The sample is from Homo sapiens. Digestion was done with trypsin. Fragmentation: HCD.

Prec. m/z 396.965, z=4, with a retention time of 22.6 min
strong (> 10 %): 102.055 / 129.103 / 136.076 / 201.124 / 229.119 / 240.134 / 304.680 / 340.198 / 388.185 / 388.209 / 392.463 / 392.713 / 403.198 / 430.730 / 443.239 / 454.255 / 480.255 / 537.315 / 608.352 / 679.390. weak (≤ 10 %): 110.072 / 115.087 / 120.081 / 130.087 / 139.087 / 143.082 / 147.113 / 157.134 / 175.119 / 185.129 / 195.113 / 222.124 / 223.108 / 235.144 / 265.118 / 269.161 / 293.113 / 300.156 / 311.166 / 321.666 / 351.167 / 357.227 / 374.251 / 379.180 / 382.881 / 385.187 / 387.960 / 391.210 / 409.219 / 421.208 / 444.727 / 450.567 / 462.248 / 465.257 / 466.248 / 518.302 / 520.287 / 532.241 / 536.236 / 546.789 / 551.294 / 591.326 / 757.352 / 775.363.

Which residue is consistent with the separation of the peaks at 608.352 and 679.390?
Gap 71.038: alanine (A), residue mass 71.037.

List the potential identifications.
{"EKYEKDIAAYRAK": "almost certain"}

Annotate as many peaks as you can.
129.10: y1-H2O | 392.46: parent-H2O++++ | 392.71: parent-NH3++++ | 201.12: y2-NH3 | 136.08: imm Y | 340.20: y6++ | 679.39: y6 | 608.35: y5 | 240.13: b2-H2O | 537.32: y4 | 388.19: b6-H2O++ | 304.68: y5++ | 443.24: y11+++ | 403.20: b3-H2O | 229.12: internal DI | 454.26: y8++ | 102.06: a1 | 130.09: y1-NH3 | 147.11: y1 | 115.09: internal AA-CO | 532.24: b4-H2O | 374.25: y3 | 265.12: internal YE-CO | 520.29: y4-NH3 | 518.30: y9++ | 536.24: internal YEKD | 775.36: b6-H2O | 293.11: internal YE | 444.73: b7-H2O++ | 269.16: y4++ | 591.33: y5-NH3 | 143.08: internal AA | 157.13: internal IA-CO | 185.13: internal IA | 300.16: internal DIA | 462.25: internal AAYR | 421.21: b3 | 357.23: y3-NH3 | 391.21: internal AYR